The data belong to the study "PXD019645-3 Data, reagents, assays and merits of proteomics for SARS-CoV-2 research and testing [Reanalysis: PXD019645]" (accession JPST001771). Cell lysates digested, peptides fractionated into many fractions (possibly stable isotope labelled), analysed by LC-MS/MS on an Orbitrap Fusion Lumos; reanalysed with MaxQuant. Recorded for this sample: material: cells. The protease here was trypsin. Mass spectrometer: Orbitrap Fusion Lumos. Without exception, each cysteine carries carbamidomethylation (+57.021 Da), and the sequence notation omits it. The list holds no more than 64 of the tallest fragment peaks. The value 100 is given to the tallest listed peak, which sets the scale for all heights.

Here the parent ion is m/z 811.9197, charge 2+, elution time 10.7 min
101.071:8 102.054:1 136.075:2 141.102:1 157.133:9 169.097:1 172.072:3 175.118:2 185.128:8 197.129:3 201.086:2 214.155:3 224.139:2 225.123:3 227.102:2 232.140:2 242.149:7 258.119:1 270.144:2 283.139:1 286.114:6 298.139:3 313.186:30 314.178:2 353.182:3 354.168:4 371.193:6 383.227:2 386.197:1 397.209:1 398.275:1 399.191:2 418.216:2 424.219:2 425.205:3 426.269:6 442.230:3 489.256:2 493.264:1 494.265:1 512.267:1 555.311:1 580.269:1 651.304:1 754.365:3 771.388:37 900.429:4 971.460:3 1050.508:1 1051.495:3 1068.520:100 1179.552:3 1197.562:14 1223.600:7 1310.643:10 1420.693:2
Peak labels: immonium Q (101.071) | immonium E (102.054) | internal PA-28 (141.102) | a2 (157.133) | internal PA (169.097) | y1 (175.118) | b2 (185.128) | internal AE (201.086) | internal IQ-28 (214.155) | internal EP (227.102) | y2 (232.140) | internal IQ (242.149) | internal PGQ (283.139) | internal EPA (298.139) | b3 (313.186) | internal QLE-18 (353.182) | internal QLE (371.193) | y7^2 (386.197) | a4 (398.275) | y3 (418.216) | b4 (426.269) | y4 (489.256) | b5 (555.311) | internal PAEPGQ (580.269) | y7-17 (754.365) | y7 (771.388) | y8 (900.429) | y9 (971.460) | y10-18 (1050.508) | y10-17 (1051.495) | y10 (1068.520) | y11-18 (1179.552) | y11 (1197.562) | y12 (1310.643) | y13-18 (1420.693)
Proposed peptide: AIQLEPAEPGQAWGR - very strong
PTMs: none; Formula: C72H111N21O22; Calculated mass: 1621.8213 Da